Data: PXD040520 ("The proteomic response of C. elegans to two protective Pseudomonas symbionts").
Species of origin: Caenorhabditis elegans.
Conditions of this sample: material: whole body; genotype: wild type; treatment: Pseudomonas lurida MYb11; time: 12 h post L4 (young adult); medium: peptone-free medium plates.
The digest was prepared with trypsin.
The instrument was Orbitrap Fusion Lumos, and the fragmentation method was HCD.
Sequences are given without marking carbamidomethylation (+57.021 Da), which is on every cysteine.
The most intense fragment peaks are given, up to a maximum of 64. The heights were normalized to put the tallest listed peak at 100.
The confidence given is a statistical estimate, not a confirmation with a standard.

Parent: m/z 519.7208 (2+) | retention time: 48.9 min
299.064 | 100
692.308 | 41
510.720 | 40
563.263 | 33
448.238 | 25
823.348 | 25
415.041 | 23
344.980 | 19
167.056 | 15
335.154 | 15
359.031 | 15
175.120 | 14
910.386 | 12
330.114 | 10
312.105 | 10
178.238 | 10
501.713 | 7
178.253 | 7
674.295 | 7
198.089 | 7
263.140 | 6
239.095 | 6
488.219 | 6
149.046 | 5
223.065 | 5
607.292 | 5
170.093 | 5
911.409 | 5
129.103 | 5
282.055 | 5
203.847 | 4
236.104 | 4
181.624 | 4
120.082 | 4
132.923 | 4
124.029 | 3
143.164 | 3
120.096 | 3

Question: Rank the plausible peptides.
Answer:
1. QSMEDICR 0.99

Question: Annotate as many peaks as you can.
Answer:
mz,ion
175.120,y1+
198.089,b2-H2O+
330.114,b3-NH3+
335.154,y2+
448.238,y3+
510.720,prec-H2O++
563.263,y4+
674.295,y5-H2O+
692.308,y5+
823.348,y6+
910.386,y7+

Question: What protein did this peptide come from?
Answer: Papilin (mig-6, O76840), residues 1265 to 1272.

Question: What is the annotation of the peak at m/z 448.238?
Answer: Ion: y3+. m/z: 448.238. Corresponds to the last 3 residues (ICR), charge 1+.

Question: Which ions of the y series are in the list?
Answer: y1, y2, y3, y4, y5, y6 and y7.